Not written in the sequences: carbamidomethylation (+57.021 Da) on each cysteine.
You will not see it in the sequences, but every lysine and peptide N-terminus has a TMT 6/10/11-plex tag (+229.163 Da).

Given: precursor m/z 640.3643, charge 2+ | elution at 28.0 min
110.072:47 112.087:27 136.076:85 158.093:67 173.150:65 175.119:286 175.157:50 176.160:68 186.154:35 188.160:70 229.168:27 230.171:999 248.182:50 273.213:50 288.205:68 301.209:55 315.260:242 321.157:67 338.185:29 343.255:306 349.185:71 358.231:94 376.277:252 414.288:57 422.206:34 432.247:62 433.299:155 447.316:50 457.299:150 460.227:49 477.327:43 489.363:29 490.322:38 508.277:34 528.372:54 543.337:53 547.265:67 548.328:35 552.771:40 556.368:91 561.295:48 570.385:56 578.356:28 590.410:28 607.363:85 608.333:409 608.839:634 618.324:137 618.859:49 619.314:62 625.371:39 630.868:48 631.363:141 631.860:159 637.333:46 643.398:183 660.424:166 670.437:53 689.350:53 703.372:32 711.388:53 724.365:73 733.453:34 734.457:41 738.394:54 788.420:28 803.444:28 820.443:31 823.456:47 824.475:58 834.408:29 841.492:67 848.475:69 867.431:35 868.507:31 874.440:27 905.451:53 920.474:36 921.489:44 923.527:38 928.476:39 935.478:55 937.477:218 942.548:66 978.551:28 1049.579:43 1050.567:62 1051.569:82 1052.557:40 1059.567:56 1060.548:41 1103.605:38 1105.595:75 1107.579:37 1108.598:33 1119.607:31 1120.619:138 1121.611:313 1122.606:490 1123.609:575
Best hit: INVSPTTYR [firm, 99%]
Calculated mass: 1278.7135 Da | Error: +0.4 ppm | Matched intensity: 34% | Backbone bonds with an ion: 6 of 8 | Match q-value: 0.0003 | Source protein: Guanylate cyclase soluble subunit alpha-1 (Gucy1a1, Q9ERL9) | Location: 616-624 | Taxon: Mus musculus | Measured neutral mass: 1278.714 Da
Annotation:
112.087  imm(R-NH3)
136.076  imm(Y)
158.093  y(1)-NH3
175.119  y(1)
230.171  intact tag
315.260  a(1)
321.157  y(2)-NH3
338.185  y(2)
343.255  b(1)
422.206  y(3)-NH3
457.299  b(2)
528.372  a(3)
556.368  b(3)
631.363  prec-H2O²⁺
631.860  prec-H2O²⁺+i
637.333  y(5)
643.398  b(4)
724.365  y(6)
824.475  b(6)-NH3
937.477  y(8)
942.548  b(7)
Probable co-eluting peptide: QVLYDGK (2+, m/z 640.88): y(1) 376.277, y(2) 433.299, y(3) 548.328, b(3) 570.385, y(4) 711.388, b(5) 848.475

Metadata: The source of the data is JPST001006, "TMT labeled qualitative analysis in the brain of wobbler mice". The specimen is from Mus musculus. Brain proteins digested, TMT-labelled, pooled, high-pH reversed-phase fractionated; LC-MS/MS on Q Exactive. The sample: material: brain; tmt mix: wobbler and wild type; fraction: 12. Proteins were digested with trypsin. Instrument for these spectra: Q Exactive.